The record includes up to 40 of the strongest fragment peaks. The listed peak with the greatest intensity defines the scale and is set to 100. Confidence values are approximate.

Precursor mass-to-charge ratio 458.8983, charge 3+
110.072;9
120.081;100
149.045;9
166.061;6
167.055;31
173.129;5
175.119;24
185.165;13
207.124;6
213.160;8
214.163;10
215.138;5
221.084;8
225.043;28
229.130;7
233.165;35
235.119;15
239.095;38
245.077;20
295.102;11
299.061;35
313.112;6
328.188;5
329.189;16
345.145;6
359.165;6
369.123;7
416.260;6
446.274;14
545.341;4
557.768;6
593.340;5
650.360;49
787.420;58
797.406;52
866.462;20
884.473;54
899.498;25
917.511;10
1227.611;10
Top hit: FLDDPHGFTGLR
Confidence: 0.99
PTMs: none | Elemental formula: C63H91N17O18 | Theoretical neutral mass: 1373.6728 Da | Precursor mass error: +0.2 ppm | Cleavages seen: 8 of 11 | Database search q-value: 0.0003 | Measured neutral mass: 1373.673 Da
Identified fragments: immonium H (110.07), immonium F (120.08), y1 (175.12), internal-PH-CO (207.12), a2 (233.17), internal-PH (235.12), y4 (446.27), y10(2+) (557.77), y5 (593.34), y6 (650.36), y7 (787.42), y8-H2O (866.46), y8 (884.47), y11 (1227.61)

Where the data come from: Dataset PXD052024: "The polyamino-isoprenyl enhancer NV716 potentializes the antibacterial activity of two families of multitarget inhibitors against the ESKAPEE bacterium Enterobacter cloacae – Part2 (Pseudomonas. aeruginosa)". Sampled organism(s): Pseudomonas aeruginosa BWHPSA046. Sample conditions: strain: PAO1; material: total cell lysate; extract: streptavidin enrichment of desthiobiotin-clicked proteins. For digestion, trypsin was used. Measured on Q Exactive Plus. Charge deconvolution was applied to those fragments whose charge was readable.